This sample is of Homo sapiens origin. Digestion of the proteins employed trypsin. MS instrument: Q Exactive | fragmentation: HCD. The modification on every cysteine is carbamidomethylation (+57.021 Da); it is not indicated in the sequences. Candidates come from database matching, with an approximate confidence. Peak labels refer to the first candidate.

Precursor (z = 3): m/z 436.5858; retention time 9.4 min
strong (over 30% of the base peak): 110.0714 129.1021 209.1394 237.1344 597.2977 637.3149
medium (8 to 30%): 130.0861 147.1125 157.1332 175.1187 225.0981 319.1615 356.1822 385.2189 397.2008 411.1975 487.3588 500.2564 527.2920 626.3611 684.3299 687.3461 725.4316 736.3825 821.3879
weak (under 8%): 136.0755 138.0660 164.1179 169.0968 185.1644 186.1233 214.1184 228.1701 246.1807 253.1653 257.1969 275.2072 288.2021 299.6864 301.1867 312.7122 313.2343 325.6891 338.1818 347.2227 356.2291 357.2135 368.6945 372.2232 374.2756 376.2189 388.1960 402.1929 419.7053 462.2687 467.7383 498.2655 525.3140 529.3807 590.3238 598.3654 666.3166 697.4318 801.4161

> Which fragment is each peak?
147.11 [y1 +K], 275.21 [y2 +K], 374.28 [y3 +V], 487.36 [y4 +I], 312.71 [y5^2+ +H], 356.23 [y6^2+ +S], 462.27 [y8^2+ +PD], 385.22 [b3 +LRD], 597.30 [b5 +PD], 684.33 [b6 +S], 821.39 [b7 +H], 411.20 [b7^2+], 467.74 [b8^2+ +I], 129.10 [y1-18], 130.09 [y1-17], 257.20 [y2-18], 347.22 [y6-18^2+], 253.17 [b2-17], 666.32 [b6-18], 402.19 [b7-18^2+], 338.18 [int(SHI)], 110.07 [Imm-H]

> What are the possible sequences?
LRDPDSHIVKK
Estimated confidence: 99%

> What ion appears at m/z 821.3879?
m/z 821.3879 is assigned as b7, that is, the first 7 residues (LRDPDSH), charge 1+.

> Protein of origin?
KIF-binding protein (KIFBP, Q96EK5), residues 495 to 505.